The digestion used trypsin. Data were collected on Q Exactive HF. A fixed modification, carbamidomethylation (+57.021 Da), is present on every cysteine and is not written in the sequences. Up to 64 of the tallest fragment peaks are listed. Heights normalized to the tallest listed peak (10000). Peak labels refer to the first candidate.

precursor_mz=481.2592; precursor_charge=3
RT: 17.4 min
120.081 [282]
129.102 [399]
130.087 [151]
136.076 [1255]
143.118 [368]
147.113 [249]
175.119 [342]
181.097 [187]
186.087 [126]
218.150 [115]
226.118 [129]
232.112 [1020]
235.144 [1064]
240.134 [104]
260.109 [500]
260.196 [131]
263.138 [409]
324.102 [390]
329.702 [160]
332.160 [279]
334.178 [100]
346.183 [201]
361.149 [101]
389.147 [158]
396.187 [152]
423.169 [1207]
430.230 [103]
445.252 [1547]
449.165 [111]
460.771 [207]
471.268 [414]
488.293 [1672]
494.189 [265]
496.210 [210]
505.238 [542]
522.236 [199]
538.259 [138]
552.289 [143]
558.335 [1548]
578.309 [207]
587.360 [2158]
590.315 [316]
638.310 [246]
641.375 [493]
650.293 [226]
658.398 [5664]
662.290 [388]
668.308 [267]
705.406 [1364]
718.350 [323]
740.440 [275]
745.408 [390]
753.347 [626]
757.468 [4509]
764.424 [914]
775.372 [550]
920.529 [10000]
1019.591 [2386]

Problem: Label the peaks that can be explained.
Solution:
920.529,y8
658.398,y6
757.468,y7
1019.591,y9
587.360,y5
488.293,y4
136.076,Imm-Y
423.169,b3
235.144,a2
641.375,y6-NH3
471.268,y4-NH3
263.138,b2
324.102,internal-YC
175.119,y1
590.315,y10²⁺
740.440,y7-NH3
460.771,y8²⁺
522.236,b4
329.702,y6²⁺
186.087,internal-GQ
334.178,internal-YVA

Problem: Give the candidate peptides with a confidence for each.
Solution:
#1 VYCVYVAVGQKR, probability 99%

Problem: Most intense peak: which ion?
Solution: The peak at m/z 920.529 comes from y8, that is, the last 8 residues (YVAVGQKR), charge 1+.

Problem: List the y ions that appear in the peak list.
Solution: y1, y4, y5, y6, y7, y8, y9 and y10.

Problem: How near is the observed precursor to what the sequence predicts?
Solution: The deviation from the calculated m/z of 481.2589 is +0.7 ppm.